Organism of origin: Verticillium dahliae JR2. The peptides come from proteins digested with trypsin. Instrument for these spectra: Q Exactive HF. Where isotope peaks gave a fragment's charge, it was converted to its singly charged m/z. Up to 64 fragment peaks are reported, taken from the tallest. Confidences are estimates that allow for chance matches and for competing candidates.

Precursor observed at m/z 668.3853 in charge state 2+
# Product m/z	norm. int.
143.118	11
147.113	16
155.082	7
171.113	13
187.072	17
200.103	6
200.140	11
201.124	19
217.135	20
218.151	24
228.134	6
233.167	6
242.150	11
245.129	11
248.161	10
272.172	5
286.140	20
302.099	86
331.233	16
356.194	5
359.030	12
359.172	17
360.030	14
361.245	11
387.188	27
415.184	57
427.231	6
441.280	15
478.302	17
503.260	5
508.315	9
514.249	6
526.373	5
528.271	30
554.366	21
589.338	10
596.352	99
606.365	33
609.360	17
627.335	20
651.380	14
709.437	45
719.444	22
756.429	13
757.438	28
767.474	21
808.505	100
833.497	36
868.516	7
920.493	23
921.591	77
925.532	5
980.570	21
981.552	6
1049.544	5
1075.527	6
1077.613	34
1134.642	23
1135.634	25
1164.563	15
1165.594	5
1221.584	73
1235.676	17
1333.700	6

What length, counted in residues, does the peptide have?
Peptide length = 13 residues.

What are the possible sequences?
DADIIVIPAGVPR
Confidence: 0.99
Other candidates: none

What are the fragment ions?
808.505: y8, 596.352: y6, 302.099: b3, 921.591: y9, 415.184: b4, 709.437: y7, 528.271: b5, 387.188: a4, 627.335: b6, 187.072: b2, 228.134: internal AGV, 272.172: y2